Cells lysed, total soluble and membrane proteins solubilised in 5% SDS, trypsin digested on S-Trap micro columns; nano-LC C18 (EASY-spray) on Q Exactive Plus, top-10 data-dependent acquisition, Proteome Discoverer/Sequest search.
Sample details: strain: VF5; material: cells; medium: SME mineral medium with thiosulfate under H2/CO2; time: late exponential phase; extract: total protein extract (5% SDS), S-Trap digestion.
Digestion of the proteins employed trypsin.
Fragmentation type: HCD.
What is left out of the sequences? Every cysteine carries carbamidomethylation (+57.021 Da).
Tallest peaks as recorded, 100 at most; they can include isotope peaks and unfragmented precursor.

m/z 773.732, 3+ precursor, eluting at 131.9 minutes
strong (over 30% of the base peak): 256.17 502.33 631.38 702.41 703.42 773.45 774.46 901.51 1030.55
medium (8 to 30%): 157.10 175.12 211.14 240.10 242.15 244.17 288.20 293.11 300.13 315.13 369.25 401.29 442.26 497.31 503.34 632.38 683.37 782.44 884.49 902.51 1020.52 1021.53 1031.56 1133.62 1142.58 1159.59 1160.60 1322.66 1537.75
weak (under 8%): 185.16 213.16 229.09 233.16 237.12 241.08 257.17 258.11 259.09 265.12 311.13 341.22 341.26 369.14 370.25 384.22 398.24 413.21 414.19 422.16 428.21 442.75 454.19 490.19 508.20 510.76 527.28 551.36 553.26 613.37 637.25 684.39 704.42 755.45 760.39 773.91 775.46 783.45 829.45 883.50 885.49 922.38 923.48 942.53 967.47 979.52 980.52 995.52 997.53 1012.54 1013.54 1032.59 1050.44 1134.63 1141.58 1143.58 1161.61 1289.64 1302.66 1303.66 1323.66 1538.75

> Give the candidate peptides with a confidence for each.
1. GVVIQGEVGGTYEEQAAETILR (99%)

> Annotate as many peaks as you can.
y1 = 175.12, y2 = 288.20, y3 = 401.29, y4 = 502.33, y5 = 631.38, y6 = 702.41, y8 = 901.51, y9 = 1030.55, y10 = 1159.59, y11 = 1322.66, y14 = 1537.75, b2 = 157.10, b3 = 256.17, b4 = 369.25, b5 = 497.31, b7 = 683.37, b8 = 782.44, b11 = 997.53, b13 = 1289.64, y5-H2O = 613.37, y8-H2O = 883.50, y8-NH3 = 884.49, y8-H2O++ = 442.26, y9-H2O = 1012.54, y10-H2O = 1141.58, b11-H2O = 979.52, b12-H2O = 1142.58, a4 = 341.26, int. VI-CO = 185.16, int. VI = 213.16, int. TY-CO = 237.12, int. EQ-H2O = 240.10, int. EE-H2O = 241.08, int. IQ = 242.15, int. EQ = 258.11, int. EE = 259.09, int. TY = 265.12, int. YE = 293.11, int. QGE = 315.13, int. VIQ = 341.22, int. VIQG = 398.24, int. YEE = 422.16, int. IQGE = 428.21, b3 iso1 = 257.17, b4 iso1 = 370.25, y8-H2O++ iso1 = 442.75, y4 iso1 = 503.34, y5 iso1 = 632.38, y6 iso1 = 703.42, y6 iso2 = 704.42, b8 iso1 = 783.45, y8-NH3 iso1 = 885.49, y8 iso1 = 902.51, b11-H2O iso1 = 980.52, y9 iso1 = 1031.56, b12-H2O iso1 = 1143.58, y10 iso1 = 1160.60, y11 iso1 = 1323.66, y14 iso1 = 1538.75
Likely interfering peptide: LFDKPDLINEDPYGEGWIAK, 3+, precursor 774.05. Ions: y7 = 760.39, b7 = 829.45, b8 = 942.53, y9 = 1020.52